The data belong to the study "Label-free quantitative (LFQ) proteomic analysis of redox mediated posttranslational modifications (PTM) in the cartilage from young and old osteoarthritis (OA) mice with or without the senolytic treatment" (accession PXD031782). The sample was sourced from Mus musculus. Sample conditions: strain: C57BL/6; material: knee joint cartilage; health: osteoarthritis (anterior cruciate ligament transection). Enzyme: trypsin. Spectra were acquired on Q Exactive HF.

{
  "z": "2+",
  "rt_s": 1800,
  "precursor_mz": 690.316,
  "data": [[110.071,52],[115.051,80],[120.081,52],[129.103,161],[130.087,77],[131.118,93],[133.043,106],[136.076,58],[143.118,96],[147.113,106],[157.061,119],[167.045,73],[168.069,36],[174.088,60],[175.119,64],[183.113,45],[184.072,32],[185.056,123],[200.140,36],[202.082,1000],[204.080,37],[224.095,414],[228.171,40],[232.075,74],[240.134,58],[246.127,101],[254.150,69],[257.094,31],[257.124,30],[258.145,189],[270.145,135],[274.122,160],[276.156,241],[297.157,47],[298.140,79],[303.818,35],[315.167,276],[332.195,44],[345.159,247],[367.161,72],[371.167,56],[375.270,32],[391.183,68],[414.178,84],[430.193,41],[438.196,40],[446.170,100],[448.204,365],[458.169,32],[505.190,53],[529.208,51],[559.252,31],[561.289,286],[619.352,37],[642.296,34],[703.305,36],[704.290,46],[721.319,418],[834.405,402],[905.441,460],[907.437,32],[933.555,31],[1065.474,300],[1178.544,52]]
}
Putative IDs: {"SNLC(+57.02)ALC(+57.02)IGDEK": "99%"}
Theoretical neutral mass: 1378.6221 Da
Intensity explained: 73%
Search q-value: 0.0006
Peak annotations: 147.113 y1 +K; 276.156 y2 +E; 391.183 y3 +D; 448.204 y4 +G; 561.289 y5 +I; 721.319 y6 +C(+57.02); 834.405 y7 +L; 905.441 y8 +A; 1065.474 y9 +C(+57.02); 202.082 b2 +SN; 315.167 b3 +L; 129.103 y1-H2O; 130.087 y1-NH3; 258.145 y2-H2O; 430.193 y4-H2O; 703.305 y6-H2O; 704.290 y6-NH3; 184.072 b2-H2O; 185.056 b2-NH3; 297.157 b3-H2O; 298.140 b3-NH3; 458.169 b4-NH3; 529.208 b5-NH3; 642.296 b6-NH3; 174.088 a2; 204.080 internal C(+57.02)A-CO; 232.075 internal C(+57.02)A; 246.127 internal LC(+57.02)-CO; 274.122 internal LC(+57.02); 345.159 internal LC(+57.02)A; 446.170 internal C(+57.02)IGD; 505.190 internal C(+57.02)ALC(+57.02); 133.043 imm. C(cam)